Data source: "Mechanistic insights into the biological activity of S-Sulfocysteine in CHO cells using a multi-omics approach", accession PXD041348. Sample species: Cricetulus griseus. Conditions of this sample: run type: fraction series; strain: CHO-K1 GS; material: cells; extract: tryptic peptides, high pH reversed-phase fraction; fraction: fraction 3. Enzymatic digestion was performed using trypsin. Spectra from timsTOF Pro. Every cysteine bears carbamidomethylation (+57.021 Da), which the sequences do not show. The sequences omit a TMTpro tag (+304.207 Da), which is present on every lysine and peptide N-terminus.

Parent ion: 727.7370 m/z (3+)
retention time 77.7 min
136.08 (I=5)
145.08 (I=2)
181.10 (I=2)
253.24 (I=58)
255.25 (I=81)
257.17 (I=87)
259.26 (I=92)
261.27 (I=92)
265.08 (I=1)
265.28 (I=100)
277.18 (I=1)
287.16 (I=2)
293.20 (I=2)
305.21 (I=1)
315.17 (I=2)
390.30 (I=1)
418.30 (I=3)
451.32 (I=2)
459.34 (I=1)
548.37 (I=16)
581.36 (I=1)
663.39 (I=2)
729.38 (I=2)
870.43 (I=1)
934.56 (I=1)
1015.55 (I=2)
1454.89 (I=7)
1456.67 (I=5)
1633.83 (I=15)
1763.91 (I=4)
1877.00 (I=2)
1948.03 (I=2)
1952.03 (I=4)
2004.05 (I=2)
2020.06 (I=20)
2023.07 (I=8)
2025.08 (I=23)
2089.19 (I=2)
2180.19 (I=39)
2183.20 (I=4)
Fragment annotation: 451.32 -> y1+, 548.37 -> y2+, 663.39 -> y3+, 1763.91 -> y9+, 418.30 -> b1+, 581.36 -> b2+, 870.43 -> b4+, 1633.83 -> b8+, 390.30 -> a1+, 136.08 -> imm. Y, 305.21 -> cleaved tag
Candidate: LYCESEKDPK
Certainty: probable, 90%
Not ruled out: none close
Elemental formula: C78[13C]21H160N16[15N]6O29S
Precursor error: -3.5 ppm
Share of listed intensity explained: 8%
Backbone bonds with an ion: 6 of 9
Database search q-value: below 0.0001